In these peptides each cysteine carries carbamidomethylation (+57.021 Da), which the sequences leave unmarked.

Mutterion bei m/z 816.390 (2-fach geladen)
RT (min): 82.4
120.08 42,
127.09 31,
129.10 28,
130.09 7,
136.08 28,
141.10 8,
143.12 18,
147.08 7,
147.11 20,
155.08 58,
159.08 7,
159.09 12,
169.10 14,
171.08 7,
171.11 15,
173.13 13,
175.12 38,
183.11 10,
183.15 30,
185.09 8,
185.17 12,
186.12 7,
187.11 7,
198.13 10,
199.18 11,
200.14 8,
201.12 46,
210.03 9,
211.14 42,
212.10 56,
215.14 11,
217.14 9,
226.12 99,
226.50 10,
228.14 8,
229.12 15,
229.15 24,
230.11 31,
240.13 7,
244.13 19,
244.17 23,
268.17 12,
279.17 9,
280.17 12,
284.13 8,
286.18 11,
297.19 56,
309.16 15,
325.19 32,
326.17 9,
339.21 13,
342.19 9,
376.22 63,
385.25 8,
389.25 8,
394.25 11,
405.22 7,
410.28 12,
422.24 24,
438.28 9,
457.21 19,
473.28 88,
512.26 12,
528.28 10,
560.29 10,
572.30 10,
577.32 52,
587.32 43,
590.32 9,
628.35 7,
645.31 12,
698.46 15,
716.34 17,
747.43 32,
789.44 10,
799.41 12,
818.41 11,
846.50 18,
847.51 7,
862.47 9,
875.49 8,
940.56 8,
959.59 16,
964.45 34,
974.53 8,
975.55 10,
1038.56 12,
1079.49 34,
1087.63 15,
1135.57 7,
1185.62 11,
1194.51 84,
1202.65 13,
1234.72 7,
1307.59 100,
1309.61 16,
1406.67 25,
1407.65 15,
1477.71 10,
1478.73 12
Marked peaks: 1307.59 y11 | 226.12 b3 | 1194.51 y10 | 155.08 b2 | 297.19 a4 | 120.08 imm(F) | 175.12 y1 | 964.45 y8 | 1079.49 y9 | 325.19 b4 | 127.09 a2 | 136.08 imm(Y) | 1406.67 y12 | 716.34 y6 | 268.17 int(PAV) | 645.31 y5 | 410.28 a5 | 1478.73 y13 isotope | 198.13 a3 | 1477.71 y13 | 438.28 b5
ID: GPAVLDDFTASYGYR
P(correct): 0.99
Calculated mass: 1630.7627 Da | Intensity explained: 37% | Bonds covered: 9 of 14 | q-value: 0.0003 | Neutral mass: 1630.765 Da | Order not shown by the fragments: G1-P2, F8-T9, S11-Y14

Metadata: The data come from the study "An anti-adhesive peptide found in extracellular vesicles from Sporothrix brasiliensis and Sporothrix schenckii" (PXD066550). The sample material stems from Sporothrix sp. Cleavage enzyme: trypsin. Acquisition: HCD on Orbitrap Exploris 480.